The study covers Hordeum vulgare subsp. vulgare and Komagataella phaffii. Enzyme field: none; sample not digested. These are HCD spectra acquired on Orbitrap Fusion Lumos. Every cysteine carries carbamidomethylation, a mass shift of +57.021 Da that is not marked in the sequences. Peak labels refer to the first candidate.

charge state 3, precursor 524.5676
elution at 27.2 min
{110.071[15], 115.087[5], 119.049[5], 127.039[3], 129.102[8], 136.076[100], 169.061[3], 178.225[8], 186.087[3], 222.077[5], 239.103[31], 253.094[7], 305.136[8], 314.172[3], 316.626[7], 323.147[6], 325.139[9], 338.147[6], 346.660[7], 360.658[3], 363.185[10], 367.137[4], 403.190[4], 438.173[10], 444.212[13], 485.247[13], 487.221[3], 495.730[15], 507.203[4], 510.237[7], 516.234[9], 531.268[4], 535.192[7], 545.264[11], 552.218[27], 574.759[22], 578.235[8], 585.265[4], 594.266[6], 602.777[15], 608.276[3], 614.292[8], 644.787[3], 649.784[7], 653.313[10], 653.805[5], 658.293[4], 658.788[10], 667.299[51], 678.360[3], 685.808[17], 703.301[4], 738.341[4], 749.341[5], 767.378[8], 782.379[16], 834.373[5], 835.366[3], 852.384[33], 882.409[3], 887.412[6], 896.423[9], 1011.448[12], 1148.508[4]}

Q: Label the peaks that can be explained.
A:
immonium Y: 136.076
b12++: 667.299
y7+: 852.384
y2+: 239.103
b5+: 552.218
b9++: 495.730
b11++: 602.777
immonium H: 110.071
int(NRVD): 485.247
b10++: 545.264
b12-NH3++: 658.788
b4+: 438.173
b6++: 325.139
b3-H2O+: 305.136
b6-NH3++: 316.626
int(HD): 253.094
b5-NH3+: 535.192
b3+: 323.147
b11-NH3++: 594.266
y7-H2O+: 834.373
int(HDN): 367.137
y6+: 738.341
b12-H2O++: 658.293
b7++: 360.658
y7-NH3+: 835.366
b2+: 186.087
b9-NH3++: 487.221
b2-NH3+: 169.061

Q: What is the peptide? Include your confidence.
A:
#1 GQHDNPANRVDEYG [firm, 99%]

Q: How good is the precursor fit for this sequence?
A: By calculation the m/z is 524.5660, which means an error of +3.1 ppm.

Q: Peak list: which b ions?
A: b2, b3, b4, b5, b6, b7, b9, b10, b11 and b12.

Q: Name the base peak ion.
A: You are looking at immonium Y at m/z 136.076, which corresponds to the immonium ion of tyrosine.